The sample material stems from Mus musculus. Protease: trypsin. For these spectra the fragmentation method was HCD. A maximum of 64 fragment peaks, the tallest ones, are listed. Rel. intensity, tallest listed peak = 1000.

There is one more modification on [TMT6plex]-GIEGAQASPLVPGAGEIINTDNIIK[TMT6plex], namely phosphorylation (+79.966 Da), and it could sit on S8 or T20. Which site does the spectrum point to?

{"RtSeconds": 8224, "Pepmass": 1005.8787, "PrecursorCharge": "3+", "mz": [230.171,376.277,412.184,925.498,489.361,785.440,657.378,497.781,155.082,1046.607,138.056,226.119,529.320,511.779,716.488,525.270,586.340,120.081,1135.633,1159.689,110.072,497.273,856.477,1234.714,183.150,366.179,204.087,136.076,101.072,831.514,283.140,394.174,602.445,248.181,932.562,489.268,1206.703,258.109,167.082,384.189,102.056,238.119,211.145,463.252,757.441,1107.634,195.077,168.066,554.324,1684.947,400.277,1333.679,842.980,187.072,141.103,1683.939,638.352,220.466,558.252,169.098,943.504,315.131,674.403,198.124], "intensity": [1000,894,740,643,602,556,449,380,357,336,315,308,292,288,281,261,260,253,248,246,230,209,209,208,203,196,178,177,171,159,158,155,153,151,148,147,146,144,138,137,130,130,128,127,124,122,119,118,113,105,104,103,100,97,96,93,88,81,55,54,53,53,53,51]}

The modification is assigned to S8: [TMT6plex]-GIEGAQAS[Phospho]PLVPGAGEIINTDNIIK[TMT6plex]. With the modification on S8 there is a fit to y_6 at 932.562, y_7 at 1046.607 and y_8 at 1159.689; with it on T20 there is not.

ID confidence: 0.99
Assigned peaks: 101.07 -> immonium Q; 102.06 -> immonium E; 155.08 -> int PG; 183.15 -> int PL-28; 187.07 -> int EG; 211.15 -> int PL; 226.12 -> int PGA; 230.17 -> whole tag; 258.11 -> int EGA; 283.14 -> int PGAG; 315.13 -> int GAGE; 376.28 -> y_1; 400.28 -> b_2; 412.18 -> int PGAGE; 489.36 -> y_2; 525.27 -> int PGAGEI; 529.32 -> b_3; 586.34 -> b_4; 602.45 -> y_3; 657.38 -> b_5; 716.49 -> y_4; 757.44 -> a_6; 785.44 -> b_6; 831.51 -> y_5; 856.48 -> b_7; 925.50 -> b_8-98; 932.56 -> y_6; 1046.61 -> y_7; 1135.63 -> b_10-98; 1159.69 -> y_8; 1683.94 -> y_14; 1684.95 -> y_14 iso1